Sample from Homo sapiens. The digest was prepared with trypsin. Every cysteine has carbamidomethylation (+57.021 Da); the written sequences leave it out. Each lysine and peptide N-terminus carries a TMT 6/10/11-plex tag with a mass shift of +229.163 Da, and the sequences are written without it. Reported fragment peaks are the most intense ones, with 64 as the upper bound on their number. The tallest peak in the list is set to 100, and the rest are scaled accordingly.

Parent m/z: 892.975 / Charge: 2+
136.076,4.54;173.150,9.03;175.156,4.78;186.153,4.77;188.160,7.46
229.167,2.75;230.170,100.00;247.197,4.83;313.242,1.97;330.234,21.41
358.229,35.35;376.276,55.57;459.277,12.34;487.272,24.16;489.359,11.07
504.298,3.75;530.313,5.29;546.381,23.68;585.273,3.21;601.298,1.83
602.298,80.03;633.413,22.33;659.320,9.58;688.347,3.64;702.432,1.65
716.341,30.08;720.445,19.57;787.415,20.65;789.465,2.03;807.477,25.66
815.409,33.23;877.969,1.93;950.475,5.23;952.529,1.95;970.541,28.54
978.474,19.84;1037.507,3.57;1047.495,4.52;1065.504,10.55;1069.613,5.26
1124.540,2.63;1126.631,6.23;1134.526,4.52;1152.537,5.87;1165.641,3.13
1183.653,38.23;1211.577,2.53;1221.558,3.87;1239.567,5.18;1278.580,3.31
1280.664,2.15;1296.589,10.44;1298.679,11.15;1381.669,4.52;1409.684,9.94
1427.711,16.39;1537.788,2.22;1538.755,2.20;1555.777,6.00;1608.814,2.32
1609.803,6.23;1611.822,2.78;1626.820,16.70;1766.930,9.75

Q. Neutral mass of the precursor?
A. Computed: 1783.935 Da. Method: (m/z − 1.00728) × 2.

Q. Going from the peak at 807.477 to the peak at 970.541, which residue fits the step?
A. Measured gap 163.064 versus residue mass 163.063: a match to tyrosine (Y).

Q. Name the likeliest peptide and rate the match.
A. QEDGGVYSSSGLK
Estimated confidence: 0.99

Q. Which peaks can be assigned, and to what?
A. 230.170 (intact tag), 602.298 (b3), 376.276 (y1), 1183.653 (y10), 358.229 (b1), 815.409 (b6), 716.341 (b5), 970.541 (y7), 807.477 (y6), 487.272 (b2), 546.381 (y3), 633.413 (y4), 330.234 (a1), 787.415 (a6), 978.474 (b7), 720.445 (y5), 1427.711 (y12), 459.277 (a2), 1298.679 (y11), 489.359 (y2), 1065.504 (b8), 1296.589 (b11), 1409.684 (b12), 659.320 (b4), 1126.631 (y9), 1152.537 (b9), 1069.613 (y8), 950.475 (a7), 1239.567 (b10), 136.076 (immonium Y), 1047.495 (b8-H2O), 1134.526 (b9-H2O), 1221.558 (b10-H2O), 688.347 (a5), 1037.507 (a8), 1278.580 (b11-H2O), 585.273 (b3-NH3), 1165.641 (y10-H2O), 1124.540 (a9), 1211.577 (a10), 1280.664 (y11-H2O), 789.465 (y6-H2O), 952.529 (y7-H2O), 702.432 (y5-H2O)

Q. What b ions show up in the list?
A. b1, b2, b3, b4, b5, b6, b7, b8, b9, b10, b11 and b12.

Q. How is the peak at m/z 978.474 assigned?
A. The identity of the m/z 978.474 peak is b7: the first 7 residues (QEDGGVY), charge 1+.

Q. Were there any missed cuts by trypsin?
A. Count: 0.

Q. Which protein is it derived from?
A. Tyrosine-protein kinase Fer (FER, P16591), residues 708 to 720.